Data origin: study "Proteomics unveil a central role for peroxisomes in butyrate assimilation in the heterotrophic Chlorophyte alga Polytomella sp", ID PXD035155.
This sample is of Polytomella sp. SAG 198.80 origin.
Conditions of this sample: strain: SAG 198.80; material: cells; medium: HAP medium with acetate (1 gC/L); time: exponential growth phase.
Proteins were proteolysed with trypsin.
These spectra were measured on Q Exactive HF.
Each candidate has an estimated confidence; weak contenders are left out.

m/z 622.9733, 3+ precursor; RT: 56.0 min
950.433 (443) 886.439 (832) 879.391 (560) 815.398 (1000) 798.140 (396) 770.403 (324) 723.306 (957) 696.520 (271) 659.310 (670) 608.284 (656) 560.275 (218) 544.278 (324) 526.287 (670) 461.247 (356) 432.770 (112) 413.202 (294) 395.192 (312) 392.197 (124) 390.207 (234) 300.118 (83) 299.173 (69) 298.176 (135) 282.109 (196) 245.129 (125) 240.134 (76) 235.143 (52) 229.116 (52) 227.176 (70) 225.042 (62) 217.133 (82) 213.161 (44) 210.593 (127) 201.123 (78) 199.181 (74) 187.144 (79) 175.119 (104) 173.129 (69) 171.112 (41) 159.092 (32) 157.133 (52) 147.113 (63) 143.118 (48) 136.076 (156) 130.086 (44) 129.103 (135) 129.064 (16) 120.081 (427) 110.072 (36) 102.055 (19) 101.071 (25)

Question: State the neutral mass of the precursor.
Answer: Computed: 1865.898 Da. Method: (m/z − 1.00728) × 3.

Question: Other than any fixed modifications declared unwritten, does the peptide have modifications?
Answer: Yes. The peptide carries the following: oxidation on M13.

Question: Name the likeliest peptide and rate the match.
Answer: DPSLIPFFAGVDM[Oxidation]ASQR
P(correct): 0.99

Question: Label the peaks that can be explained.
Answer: y8-CH4SO (815.398); y6 (723.306); y9-CH4SO (886.439); b5 (526.287); y6-CH4SO (659.310); y5 (608.284); y8 (879.391); y9 (950.433); imm. F (120.081); y4 (461.247); b7 (770.403); y5-CH4SO (544.278); b4-H2O (395.192); b4 (413.202); y3 (390.207); b3-H2O (282.109); int. PSL (298.176); int. PF (245.129); int. PFF (392.197); y1 (175.119); b3 (300.118); int. PF-CO (217.133); int. SL (201.123); int. LI-CO (199.181); int. LI (227.176); int. SL-CO (173.129); imm. Q (101.071); int. AG (129.064)

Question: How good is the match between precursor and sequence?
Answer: The m/z calculates to 622.9733, so the error is -0.1 ppm.

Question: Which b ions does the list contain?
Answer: b3, b4, b5 and b7.

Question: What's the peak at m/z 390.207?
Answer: The peak at m/z 390.207 is the ion y3, which here means the last 3 residues (SQR), charge 1+.